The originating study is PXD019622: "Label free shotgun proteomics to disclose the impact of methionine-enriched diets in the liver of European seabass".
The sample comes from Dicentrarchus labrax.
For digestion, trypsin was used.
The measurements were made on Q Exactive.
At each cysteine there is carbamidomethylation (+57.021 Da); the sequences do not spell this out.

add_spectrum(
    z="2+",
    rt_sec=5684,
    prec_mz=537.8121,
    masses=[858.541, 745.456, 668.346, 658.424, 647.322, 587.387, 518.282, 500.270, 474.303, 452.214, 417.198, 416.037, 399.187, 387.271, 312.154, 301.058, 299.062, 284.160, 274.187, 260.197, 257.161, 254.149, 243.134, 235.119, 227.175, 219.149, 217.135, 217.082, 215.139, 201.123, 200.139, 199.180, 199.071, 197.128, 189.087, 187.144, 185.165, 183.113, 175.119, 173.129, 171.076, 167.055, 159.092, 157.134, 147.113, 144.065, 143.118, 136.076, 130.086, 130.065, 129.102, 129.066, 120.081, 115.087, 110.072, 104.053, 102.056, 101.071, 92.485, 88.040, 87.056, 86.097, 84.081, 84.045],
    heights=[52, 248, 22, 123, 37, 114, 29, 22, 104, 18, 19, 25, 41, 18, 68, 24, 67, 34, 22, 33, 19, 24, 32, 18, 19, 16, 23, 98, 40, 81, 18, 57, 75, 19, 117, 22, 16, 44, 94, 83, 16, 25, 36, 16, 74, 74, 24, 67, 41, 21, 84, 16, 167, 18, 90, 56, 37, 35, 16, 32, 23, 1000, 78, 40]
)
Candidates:
* DTLSAISLVR	firm
Calculated mass: 1073.6081 Da
Precursor mass error: +1.5 ppm
Explained intensity: 61%
Cleavages seen: 8 of 9
Protein match: KIAA1522 (LOC127361577, A0A8C4EAC5)
Location: 892-901
Protein's organism: Dicentrarchus labrax
Precursor neutral mass: 1073.610 Da
Residues whose order the peaks leave open: D1-T2
Peak assignments: imm(L/I) (86.097); y7 (745.456); y6 (658.424); a2 (189.087); y5 (587.387); y4 (474.303); b2 (217.082); y1 (175.119); internal-LS-CO (173.129); internal-LS (201.123); b2-H2O (199.071); b3-H2O (312.154); y8 (858.541); internal-LS-H2O (183.113); b4-H2O (399.187); internal-TL (215.139); a1 (88.040); y2 (274.187); internal-TL-CO (187.144); y2-NH3 (257.161); internal-TL-H2O (197.128); b4 (417.198); y3 (387.271)